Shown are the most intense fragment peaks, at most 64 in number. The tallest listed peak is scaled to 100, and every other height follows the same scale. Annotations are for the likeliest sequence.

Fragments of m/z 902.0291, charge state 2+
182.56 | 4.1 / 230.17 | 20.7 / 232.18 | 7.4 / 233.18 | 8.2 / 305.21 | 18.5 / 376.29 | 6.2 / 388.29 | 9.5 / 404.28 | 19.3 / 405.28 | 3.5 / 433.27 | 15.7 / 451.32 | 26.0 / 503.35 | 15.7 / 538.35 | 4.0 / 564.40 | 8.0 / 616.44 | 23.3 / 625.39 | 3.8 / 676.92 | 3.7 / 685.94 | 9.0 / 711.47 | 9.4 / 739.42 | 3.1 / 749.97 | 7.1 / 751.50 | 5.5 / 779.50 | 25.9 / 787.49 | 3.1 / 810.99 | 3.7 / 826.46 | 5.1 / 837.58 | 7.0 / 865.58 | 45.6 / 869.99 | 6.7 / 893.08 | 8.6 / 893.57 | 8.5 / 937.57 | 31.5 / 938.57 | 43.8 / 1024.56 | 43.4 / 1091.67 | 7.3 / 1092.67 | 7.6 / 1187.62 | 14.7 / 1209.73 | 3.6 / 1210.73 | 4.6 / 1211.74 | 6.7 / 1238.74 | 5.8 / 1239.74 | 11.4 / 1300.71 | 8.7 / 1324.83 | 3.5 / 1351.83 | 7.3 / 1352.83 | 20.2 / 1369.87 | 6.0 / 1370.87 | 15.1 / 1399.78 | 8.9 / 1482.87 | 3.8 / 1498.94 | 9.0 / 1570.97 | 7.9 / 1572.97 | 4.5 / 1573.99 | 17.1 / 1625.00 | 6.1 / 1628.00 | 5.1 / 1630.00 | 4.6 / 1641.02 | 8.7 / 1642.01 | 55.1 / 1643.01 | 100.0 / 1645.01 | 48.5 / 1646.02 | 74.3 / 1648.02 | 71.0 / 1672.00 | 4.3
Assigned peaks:
451.32 y1
538.35 y2
625.39 y3
739.42 y4
826.46 y5
1024.56 y7
1187.62 y8
1300.71 y9
1399.78 y10
404.28 b1
503.35 b2
616.44 b3
779.50 b4
376.29 a1
751.50 a4
305.21 tag ion
Likeliest peptide: [TMTpro]-VVLYPTSNSSK[TMTpro]
Probability correct: 99%
Lower-ranked matches: -
PTMs: a TMTpro tag on the N-terminus and a TMTpro tag on K11 | Molecular formula: C69[13C]14H137N15[15N]4O24 | Monoisotopic mass: 1802.0435 Da | Precursor error: +0.1 ppm | Matched intensity: 23% | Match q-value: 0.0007 | From protein: Calcium-dependent secretion activator 2 (Cadps2, Q8BYR5) | Residues: 450-460 | Neutral mass: 1802.044 Da | Stretches of unproven order: P5-T6
Probably mixed in: [TMTpro]-QK[TMTpro]PEFLK[TMTpro] (2+, m/z 901.57): y2 564.40, y3 711.47, b2 865.58, y5 937.57, b4 1091.67, b5 1238.74, b6 1351.83, y6 1369.87

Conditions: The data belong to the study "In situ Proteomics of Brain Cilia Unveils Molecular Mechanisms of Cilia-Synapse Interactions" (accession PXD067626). Material from Mus musculus was analysed. The sample: extract: streptavidin-enriched biotinylated proteins; fraction: fraction 10. enzyme=trypsin. Dissociation method: HCD.